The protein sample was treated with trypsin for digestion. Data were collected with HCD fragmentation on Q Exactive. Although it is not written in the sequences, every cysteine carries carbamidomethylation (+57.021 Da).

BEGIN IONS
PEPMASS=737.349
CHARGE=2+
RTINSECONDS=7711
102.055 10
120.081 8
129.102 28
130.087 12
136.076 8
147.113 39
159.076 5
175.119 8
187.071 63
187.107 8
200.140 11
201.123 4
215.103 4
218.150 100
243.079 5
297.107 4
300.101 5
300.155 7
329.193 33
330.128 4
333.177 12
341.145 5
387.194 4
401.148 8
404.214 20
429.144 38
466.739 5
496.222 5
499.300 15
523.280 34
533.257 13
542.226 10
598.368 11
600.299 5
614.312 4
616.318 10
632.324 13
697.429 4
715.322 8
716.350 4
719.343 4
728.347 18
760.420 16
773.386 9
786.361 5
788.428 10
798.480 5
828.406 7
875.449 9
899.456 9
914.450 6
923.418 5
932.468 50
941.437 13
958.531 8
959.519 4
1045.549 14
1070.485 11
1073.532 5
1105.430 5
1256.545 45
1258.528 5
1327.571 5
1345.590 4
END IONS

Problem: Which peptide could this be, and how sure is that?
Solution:
* [-17.0265]-QMGELGDKVEADAK: near certain, 99%

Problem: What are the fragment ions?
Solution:
  102.06 imm E
  129.10 y1-18
  130.09 y1-17
  147.11 y1
  159.08 GE-28 internal
  187.07 GE internal
  200.14 y2-18
  201.12 y2-17
  218.15 y2
  243.08 b2
  300.10 b3
  300.16 GEL internal
  333.18 y3
  401.15 a4
  404.21 y4
  429.14 b4
  466.74 y9(2+)
  523.28 y10(2+)
  533.26 y5
  542.23 b5
  614.31 y6-18
  616.32 y12(2+)
  632.32 y6
  728.35 prec-18(2+)
  760.42 y7
  875.45 y8
  914.45 y9-18
  932.47 y9
  941.44 b9
  1045.55 y10
  1070.49 b10
  1256.55 b12
  1327.57 b13

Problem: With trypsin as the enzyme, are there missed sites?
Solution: Yes: after K8 (1 in all).

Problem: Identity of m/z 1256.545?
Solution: It is b12 at m/z 1256.545: the first 12 residues (QMGELGDKVEAD), charge 1+.

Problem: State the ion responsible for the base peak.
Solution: m/z 218.150 is y2: the last 2 residues (AK), charge 1+.

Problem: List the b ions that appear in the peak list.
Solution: b2, b3, b4, b5, b9, b10, b12 and b13.